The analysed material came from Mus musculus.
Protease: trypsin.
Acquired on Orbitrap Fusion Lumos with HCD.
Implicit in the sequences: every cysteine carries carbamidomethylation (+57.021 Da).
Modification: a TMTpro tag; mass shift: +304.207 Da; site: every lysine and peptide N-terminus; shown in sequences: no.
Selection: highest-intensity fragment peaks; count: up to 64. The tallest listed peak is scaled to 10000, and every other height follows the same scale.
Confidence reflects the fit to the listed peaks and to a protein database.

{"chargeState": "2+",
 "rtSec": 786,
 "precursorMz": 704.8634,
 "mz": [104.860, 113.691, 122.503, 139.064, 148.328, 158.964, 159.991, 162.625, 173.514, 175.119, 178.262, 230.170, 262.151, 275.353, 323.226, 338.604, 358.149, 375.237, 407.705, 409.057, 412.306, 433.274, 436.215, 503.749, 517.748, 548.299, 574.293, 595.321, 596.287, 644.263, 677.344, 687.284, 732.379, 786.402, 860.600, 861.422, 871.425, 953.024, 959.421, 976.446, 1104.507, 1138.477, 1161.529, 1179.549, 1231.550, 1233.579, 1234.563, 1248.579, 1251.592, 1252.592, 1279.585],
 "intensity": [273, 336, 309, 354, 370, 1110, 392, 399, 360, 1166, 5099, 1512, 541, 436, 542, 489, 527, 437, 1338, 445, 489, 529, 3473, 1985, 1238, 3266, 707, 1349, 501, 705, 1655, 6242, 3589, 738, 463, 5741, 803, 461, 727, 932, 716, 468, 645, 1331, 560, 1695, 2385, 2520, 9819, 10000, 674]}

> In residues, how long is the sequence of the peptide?
9 residues long.

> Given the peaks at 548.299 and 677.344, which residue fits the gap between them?
Spacing 129.045 -> glutamate (E), residue mass 129.043.

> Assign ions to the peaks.
175.119,y1 +R
262.151,y2 +S
375.237,y3 +I
595.321,y5 +GY
732.379,y6 +H
861.422,y7 +E
976.446,y8 +D
433.274,b1 +Q
548.299,b2 +D
677.344,b3 +E
407.705,b4++ +H
871.425,b5 +G
436.215,b5++
517.748,b6++ +Y
574.293,b7++ +I
959.421,y8-NH3
358.149,int. HGY

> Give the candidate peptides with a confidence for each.
QDEHGYISR
Conf.: firm, 99%
Other possibilities: none close

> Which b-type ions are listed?
b1, b2, b3, b4, b5, b6 and b7.

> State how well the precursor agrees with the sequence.
Against the calculated m/z of 704.8606, the error is +3.9 ppm.

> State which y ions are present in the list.
y1, y2, y3, y5, y6, y7 and y8.

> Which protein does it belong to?
Heat shock protein beta-1 (Hspb1, P14602), residues 132 to 140.